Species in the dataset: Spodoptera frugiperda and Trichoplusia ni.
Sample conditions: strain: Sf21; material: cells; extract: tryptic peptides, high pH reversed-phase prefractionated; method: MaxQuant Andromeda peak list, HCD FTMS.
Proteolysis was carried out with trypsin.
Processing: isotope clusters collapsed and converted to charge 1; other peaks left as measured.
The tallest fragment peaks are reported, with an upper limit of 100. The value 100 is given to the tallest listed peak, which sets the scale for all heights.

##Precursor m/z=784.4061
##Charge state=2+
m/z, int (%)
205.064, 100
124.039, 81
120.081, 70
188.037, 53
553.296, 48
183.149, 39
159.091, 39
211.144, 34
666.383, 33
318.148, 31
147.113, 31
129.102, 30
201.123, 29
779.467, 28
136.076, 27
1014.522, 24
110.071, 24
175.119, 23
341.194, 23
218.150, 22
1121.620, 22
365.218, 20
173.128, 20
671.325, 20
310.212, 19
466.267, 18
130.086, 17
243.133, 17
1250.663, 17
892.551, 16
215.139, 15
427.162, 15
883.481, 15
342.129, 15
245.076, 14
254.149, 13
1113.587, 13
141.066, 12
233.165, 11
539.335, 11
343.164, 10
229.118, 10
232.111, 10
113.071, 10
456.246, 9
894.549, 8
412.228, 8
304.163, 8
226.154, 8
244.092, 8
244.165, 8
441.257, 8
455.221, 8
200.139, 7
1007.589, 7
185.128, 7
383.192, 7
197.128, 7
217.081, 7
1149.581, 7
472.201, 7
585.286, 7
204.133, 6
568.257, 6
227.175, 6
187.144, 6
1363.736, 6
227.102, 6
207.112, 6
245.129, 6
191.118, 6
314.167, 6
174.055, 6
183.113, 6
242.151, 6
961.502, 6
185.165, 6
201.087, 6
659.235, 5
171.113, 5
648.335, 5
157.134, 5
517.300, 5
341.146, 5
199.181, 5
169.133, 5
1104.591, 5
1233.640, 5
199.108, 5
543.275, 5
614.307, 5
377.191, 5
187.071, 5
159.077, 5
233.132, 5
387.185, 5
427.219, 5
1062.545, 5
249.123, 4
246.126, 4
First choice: GM(ox)LENDLLLSTFAK [99%]
Molecular formula: C69H114N16O23S | Monoisotopic mass: 1566.7963 Da | Mass error: +0.8 ppm | Bonds covered: 11 of 13 | Order not fixed by the main ion series: G1-M2, N5-D6
Labelled peaks:
* 120.081 = F immonium
* 129.102 = y1-18
* 130.086 = y1-17
* 141.066 = b2-64
* 147.113 = y1
* 200.139 = y2-18
* 201.123 = y2-17
* 205.064 = b2
* 218.150 = y2
* 254.149 = b3-64
* 318.148 = b3
* 343.164 = internal NDL
* 365.218 = y3
* 383.192 = b4-64
* 456.246 = internal NDLL
* 466.267 = y4
* 472.201 = internal LEND
* 553.296 = y5
* 659.235 = b6-17
* 666.383 = y6
* 779.467 = y7
* 892.551 = y8
* 1104.591 = y10-17
* 1121.620 = y10
* 1233.640 = y11-17
* 1250.663 = y11
* 1363.736 = y12